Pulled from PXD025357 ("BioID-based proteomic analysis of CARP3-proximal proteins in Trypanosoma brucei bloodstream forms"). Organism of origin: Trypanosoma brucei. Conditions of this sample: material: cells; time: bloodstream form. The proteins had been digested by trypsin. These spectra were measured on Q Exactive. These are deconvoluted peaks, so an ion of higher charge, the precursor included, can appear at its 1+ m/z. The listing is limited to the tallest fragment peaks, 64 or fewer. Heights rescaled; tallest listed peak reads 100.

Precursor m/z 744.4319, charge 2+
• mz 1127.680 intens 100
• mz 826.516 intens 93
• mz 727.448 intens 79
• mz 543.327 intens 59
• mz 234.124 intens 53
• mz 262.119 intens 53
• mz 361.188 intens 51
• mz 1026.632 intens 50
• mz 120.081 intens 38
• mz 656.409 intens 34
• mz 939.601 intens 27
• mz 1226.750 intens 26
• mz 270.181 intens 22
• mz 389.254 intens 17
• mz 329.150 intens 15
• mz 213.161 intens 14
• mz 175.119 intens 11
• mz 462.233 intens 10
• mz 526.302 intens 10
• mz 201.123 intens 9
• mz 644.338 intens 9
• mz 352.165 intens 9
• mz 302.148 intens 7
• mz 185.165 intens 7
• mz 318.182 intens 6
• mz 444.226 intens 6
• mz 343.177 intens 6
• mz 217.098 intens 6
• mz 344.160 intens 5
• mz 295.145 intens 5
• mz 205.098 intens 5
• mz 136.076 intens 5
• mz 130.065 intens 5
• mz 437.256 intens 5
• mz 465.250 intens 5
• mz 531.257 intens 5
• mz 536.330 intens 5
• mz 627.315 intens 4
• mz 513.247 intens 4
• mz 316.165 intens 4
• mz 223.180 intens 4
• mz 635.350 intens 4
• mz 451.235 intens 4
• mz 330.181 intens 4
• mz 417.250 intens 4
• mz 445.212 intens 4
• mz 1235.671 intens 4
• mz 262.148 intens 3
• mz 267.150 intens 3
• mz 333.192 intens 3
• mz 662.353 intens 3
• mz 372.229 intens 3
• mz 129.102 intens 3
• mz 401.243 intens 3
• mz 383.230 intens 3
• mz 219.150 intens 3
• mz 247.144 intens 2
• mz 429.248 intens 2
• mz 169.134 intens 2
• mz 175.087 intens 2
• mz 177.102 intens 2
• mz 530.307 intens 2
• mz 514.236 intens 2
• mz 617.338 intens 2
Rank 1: NFVTSLVAIPLASR [99%]
Molecular formula: C68H114N18O19 | Calculated monoisotopic mass: 1486.8508 Da | Error: -1.0 ppm | Bond coverage: 10 of 13 | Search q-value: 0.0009 | Specificity: one end was not made by the enzyme | Order not fixed by the main ion series: N1-F2, P10-L11, A12-S13
What each peak is: imm(F) at 120.081 | y1 at 175.119 | internal-LV-CO at 185.165 | internal-VT at 201.123 | internal-LV at 213.161 | internal-FV-CO at 219.150 | a2 at 234.124 | internal-FV at 247.144 | b2 at 262.119 | y3-NH3 at 316.165 | y3 at 333.192 | b3-H2O at 343.177 | b3-NH3 at 344.160 | b3 at 361.188 | internal-VTSL at 401.243 | y4-NH3 at 429.248 | b4-H2O at 444.226 | b4-NH3 at 445.212 | b4 at 462.233 | y5-NH3 at 526.302 | b5-H2O at 531.257 | y5 at 543.327 | b6-H2O at 644.338 | y6 at 656.409 | b6 at 662.353 | y7 at 727.448 | y8 at 826.516 | y9 at 939.601 | y10 at 1026.632 | y11 at 1127.680 | y12 at 1226.750